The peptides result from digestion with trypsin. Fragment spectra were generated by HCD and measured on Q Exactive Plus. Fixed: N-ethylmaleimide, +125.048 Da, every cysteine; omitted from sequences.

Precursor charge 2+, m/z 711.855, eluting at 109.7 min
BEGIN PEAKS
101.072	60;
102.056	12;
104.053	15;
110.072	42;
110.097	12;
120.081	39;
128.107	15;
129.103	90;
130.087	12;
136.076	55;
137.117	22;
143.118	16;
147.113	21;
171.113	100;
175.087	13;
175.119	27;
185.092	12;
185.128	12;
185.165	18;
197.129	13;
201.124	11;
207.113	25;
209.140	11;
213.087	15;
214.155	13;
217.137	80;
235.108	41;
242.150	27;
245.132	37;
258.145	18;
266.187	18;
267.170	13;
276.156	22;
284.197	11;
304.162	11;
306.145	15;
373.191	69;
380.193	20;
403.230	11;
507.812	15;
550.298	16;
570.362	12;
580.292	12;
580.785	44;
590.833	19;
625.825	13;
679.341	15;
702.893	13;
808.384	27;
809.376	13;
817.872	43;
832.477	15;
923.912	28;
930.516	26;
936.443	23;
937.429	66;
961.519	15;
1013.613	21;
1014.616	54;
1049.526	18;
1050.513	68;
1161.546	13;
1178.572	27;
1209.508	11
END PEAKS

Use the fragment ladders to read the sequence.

The precursor appears at m/z 711.855 with charge 2+; its neutral mass is 1421.695 Da.

The y ions, taken from the C-terminus, build up from water plus a proton (19.018):
y1 175.119: +156.101 = R
y2 304.162: +129.043 = a mass that would fit E
y3 403.230: +99.068 = V
y4 550.298: +147.068 = F
y5 679.341: +129.043 = E
y6 808.384: +129.043 = E
y7 937.429: +129.045 = E
y8 1050.513: +113.084 = L/I
y9 1178.572: +128.059 = Q
From: last y ion; to: whole peptide (MH+); difference: 244.13 = tentatively F + P, or L/I + M, order unknown

b ladder as read from the N-terminus, with a proton (1.007) as the base:
b2 245.132: +244.125 = tentatively F + P, or L/I + M, order unknown
b3 373.191: +128.059 = Q

Combined: <gap 244.125>QLEEEFV<gap 129.043>R. These steps give only the mass of each gap. Read L as L or I.

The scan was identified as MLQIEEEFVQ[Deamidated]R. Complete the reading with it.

Gap 244.125 -> ML (244.125)
Gap 129.043 -> Q[Deamidated] (129.043)
Its calculated mass is 1421.686 Da, and the precursor gives 1421.695.

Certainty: 99%
Interpreted peaks: Imm-Q at 101.072; Imm-E at 102.056; Imm-M at 104.053; Imm-F at 120.081; y1 at 175.119; a2 at 217.137; b2 at 245.132; y2 at 304.162; b3 at 373.191; y3 at 403.230; y4 at 550.298; y9-H2O^2 at 580.785; y5 at 679.341; y6 at 808.384; y7 at 937.429; y8 at 1050.513; y9-NH3 at 1161.546; y9 at 1178.572